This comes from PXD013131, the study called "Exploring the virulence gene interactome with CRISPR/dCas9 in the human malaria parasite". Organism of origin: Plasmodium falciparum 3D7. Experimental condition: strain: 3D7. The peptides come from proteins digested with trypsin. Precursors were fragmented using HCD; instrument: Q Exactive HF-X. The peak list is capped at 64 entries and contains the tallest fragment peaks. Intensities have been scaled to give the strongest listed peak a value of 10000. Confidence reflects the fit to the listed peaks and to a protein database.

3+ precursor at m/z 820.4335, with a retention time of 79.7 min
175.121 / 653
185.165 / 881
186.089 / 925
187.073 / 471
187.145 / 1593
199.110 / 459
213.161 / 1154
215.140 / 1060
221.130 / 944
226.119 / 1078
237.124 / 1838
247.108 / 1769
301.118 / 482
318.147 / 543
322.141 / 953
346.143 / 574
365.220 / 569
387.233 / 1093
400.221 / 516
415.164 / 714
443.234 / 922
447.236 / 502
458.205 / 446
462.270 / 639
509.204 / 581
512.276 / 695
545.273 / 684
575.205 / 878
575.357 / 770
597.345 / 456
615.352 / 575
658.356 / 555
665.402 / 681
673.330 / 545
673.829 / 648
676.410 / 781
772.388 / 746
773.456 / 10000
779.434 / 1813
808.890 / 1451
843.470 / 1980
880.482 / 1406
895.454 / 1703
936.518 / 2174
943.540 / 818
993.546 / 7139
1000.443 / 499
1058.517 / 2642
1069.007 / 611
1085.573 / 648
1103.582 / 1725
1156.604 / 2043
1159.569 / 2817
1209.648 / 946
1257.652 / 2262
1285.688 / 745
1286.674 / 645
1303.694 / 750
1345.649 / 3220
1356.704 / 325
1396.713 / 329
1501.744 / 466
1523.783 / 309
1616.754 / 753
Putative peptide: EMLKIVEPYVTYGYPTLSTVR (prob. 99%)
Theoretical neutral mass: 2458.2818 Da
Intensity explained: 54%
Cleavages seen: 12 of 20
Protein's organism: Plasmodium falciparum
Measured neutral mass: 2458.279 Da
Peaks accounted for:
mz,ion
175.121,y1
185.165,int. IV-CO
187.145,int. TL-CO
199.110,int. PT
213.161,int. IV
215.140,int. TL
318.147,int. GYP
322.141,int. TYG
387.233,y7++
462.270,y4
575.357,y5
597.345,b5-H2O
615.352,b5
676.410,y6
773.456,y7
843.470,b7
936.518,y8
993.546,y9
1085.573,b9-H2O
1103.582,b9
1156.604,y10
1257.652,y11
1285.688,b11-H2O
1286.674,b11-NH3
1303.694,b11
1356.704,y12
1501.744,y13-H2O
1523.783,b13